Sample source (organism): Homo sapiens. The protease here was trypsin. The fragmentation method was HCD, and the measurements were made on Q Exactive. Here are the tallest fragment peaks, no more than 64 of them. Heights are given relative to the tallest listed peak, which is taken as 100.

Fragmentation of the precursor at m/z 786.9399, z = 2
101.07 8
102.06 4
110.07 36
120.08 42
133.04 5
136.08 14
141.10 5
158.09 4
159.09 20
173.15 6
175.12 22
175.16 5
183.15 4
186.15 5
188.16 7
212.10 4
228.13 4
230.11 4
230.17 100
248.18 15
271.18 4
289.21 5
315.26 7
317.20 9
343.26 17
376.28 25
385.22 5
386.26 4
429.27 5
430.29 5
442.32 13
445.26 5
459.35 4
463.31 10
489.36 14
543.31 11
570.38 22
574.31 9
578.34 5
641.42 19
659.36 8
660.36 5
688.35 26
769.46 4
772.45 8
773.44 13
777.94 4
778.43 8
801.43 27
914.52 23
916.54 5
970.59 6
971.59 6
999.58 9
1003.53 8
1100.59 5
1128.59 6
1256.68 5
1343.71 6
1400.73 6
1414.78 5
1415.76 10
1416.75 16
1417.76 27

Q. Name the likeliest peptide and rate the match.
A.
1) (+229.16)-SQENIIWANLR (secure, 99%)

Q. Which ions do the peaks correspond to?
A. 175.12 [y1]; 659.36 [y5]; 772.45 [y6]; 999.58 [y8]; 1256.68 [y10]; 317.20 [b1]; 445.26 [b2]; 574.31 [b3]; 688.35 [b4]; 801.43 [b5]; 914.52 [b6]; 1100.59 [b7]; 158.09 [y1-17]; 271.18 [y2-17]; 385.22 [y3-17]; 289.21 [a1]; 660.36 [a4]; 773.44 [a5]; 777.94 [p-18^2]; 778.43 [p-17^2]; 101.07 [imm Q]; 102.06 [imm E]; 159.09 [imm W]; 230.17 [cleaved tag]

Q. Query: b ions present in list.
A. b1, b2, b3, b4, b5, b6 and b7.

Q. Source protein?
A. Cartilage oligomeric matrix protein (COMP, P49747), residues 728 to 738.

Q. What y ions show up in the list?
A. y1, y5, y6, y8 and y10.

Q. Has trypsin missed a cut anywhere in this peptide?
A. No.